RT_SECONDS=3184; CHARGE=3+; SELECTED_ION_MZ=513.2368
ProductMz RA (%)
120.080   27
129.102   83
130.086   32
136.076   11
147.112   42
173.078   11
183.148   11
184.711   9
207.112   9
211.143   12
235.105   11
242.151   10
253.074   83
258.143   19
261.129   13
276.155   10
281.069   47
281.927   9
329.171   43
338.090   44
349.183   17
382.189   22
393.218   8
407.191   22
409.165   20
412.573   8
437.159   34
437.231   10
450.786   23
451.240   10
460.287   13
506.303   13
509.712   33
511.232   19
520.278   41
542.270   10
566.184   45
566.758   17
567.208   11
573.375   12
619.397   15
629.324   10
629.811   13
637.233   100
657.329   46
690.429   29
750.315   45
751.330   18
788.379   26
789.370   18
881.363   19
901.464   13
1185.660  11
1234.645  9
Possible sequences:
  C[Pyro-carbamidomethyl]HGVEALMHLMEK, 75%
  other, 25%
Assigned peaks:
* 637.233 = b6
* 253.074 = a2
* 129.102 = y1-H2O
* 281.069 = b2
* 657.329 = y5
* 750.315 = b7
* 338.090 = b3
* 329.171 = y5++
* 147.112 = y1
* 520.278 = y4
* 437.159 = b4
* 509.712 = b9++
* 130.086 = y1-NH3
* 788.379 = y6
* 382.189 = internal LMH
* 407.191 = y3
* 409.165 = a4
* 258.143 = y2-H2O
* 881.363 = b8
* 511.232 = internal HLME
* 901.464 = y7
* 629.324 = y11++
* 451.240 = y7++
* 276.155 = y2
* 542.270 = y9-H2O++

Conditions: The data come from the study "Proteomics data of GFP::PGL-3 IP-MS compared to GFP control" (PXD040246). Sample: Caenorhabditis elegans. The sample: material: embryos; treatment: heat stress (26 °C); extract: GFP-Trap immunoprecipitation. Proteolysis: trypsin. The peptide ions were fragmented by HCD; the mass spectrometer was Orbitrap Exploris 480.